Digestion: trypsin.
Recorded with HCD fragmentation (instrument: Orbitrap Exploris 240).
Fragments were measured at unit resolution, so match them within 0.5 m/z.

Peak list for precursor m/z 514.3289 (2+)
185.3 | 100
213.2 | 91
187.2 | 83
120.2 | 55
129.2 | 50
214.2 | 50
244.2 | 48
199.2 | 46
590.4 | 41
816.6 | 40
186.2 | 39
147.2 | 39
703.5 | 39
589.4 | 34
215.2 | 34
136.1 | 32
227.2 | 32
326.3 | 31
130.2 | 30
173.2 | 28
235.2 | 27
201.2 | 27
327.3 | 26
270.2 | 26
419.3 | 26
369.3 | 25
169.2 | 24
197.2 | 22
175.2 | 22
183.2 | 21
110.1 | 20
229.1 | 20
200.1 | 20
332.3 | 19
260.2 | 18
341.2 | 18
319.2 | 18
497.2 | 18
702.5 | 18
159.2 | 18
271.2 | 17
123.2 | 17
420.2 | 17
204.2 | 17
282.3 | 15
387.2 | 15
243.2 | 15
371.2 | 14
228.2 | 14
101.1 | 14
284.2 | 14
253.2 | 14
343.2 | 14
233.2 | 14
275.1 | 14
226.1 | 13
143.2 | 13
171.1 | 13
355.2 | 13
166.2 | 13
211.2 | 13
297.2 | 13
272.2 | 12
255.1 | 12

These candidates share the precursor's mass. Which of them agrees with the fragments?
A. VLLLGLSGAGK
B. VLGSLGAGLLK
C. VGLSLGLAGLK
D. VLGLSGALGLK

It's A: VLLLGLSGAGK. The number of matched b and y ions is 9 for A, 4 for B, 3 for C and 4 for D.

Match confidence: confident, 99%
Ions assigned: 129.2 = y1-H2O, 147.2 = y1, 185.3 = a2, 204.2 = y2, 213.2 = b2, 275.1 = y3, 326.3 = b3, 332.3 = y4, 419.3 = y5, 589.4 = y7, 702.5 = y8